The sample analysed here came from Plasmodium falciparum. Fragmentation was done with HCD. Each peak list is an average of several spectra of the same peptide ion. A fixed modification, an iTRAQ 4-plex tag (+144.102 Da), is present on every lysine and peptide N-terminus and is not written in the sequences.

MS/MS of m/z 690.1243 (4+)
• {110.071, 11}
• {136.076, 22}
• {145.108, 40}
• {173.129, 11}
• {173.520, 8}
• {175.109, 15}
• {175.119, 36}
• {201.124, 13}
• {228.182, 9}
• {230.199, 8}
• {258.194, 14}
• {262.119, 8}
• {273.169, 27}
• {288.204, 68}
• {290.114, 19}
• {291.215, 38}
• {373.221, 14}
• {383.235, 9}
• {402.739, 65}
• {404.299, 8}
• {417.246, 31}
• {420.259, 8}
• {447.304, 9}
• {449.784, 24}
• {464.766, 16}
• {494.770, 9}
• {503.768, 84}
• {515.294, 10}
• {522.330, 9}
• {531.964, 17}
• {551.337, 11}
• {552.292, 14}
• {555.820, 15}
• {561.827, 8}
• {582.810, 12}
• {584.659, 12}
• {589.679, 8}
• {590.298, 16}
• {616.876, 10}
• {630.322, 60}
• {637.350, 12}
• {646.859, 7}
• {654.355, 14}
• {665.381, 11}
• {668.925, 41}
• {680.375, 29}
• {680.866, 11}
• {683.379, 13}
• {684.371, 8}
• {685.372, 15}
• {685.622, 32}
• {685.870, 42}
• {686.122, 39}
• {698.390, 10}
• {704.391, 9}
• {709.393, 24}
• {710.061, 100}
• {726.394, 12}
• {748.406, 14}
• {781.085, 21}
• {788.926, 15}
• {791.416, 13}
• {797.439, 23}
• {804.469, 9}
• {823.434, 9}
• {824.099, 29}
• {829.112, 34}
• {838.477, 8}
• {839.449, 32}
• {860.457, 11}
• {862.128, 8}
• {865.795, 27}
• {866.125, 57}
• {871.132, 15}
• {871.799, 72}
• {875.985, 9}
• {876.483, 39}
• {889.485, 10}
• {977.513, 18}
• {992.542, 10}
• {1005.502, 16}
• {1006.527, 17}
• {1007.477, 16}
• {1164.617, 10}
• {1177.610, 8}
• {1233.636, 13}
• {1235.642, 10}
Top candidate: QLEDFKDKISDSDKDELR, 0.99
Molecular formula: C108[13C]12H197N29[15N]4O40 | Monoisotopic mass: 2756.4680 Da | Intensity explained: 53%
Explained peaks: 145.108 -> cleaved tag, 173.129 -> int. IS-CO, 175.119 -> y_1, 201.124 -> int. IS, 273.169 -> b_1, 288.204 -> y_2, 402.739 -> y_5^2, 417.246 -> y_3, 503.768 -> y_7^2, 515.294 -> b_3, 531.964 -> y_11^3, 582.810 -> b_7^2, 584.659 -> b_11^3, 590.298 -> int. DSDK, 630.322 -> b_4, 685.622 -> precursor-H2O^4, 685.870 -> precursor-NH3^4, 686.122 -> precursor-NH3^4 isotope, 710.061 -> y_14^3, 748.406 -> y_15^3, 781.085 -> b_15^3, 788.926 -> y_11-NH3^2, 791.416 -> y_16^3, 797.439 -> y_11^2, 804.469 -> y_5, 824.099 -> b_16^3, 829.112 -> y_17^3, 876.483 -> b_11^2, 977.513 -> b_13^2, 1006.527 -> y_7, 1164.617 -> b_7, 1177.610 -> y_16-H2O^2, 1235.642 -> b_16^2